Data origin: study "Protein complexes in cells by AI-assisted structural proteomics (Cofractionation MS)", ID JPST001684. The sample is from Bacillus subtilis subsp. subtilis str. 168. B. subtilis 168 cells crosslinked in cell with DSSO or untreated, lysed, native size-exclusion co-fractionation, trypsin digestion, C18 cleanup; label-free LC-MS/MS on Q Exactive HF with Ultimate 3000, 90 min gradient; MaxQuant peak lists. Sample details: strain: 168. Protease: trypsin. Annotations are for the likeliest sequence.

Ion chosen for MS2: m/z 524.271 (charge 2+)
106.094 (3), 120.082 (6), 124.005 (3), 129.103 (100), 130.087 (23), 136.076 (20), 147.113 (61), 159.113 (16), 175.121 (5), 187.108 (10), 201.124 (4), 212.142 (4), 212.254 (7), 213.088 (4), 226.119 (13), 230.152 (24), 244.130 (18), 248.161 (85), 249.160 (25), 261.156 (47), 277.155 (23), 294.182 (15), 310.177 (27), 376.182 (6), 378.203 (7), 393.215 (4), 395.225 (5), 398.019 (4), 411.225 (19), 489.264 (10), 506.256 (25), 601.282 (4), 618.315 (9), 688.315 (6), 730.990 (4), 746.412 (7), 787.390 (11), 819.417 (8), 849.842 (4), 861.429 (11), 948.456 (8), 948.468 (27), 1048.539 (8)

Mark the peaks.
mz,ion
147.113,y1
261.156,y2
376.182,y3
489.264,y4
618.315,y5
746.412,y6
861.429,y7
948.468,y8
187.108,b2
787.390,b7
129.103,y1-H2O
130.087,y1-NH3
244.130,y2-NH3
601.282,y5-NH3
159.113,a2

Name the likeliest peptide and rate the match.
VSDKEIDNK
Estimated confidence: firm

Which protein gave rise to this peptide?
Foldase protein PrsA (prsA, P24327), residues 69 to 77.

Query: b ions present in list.
b2 and b7.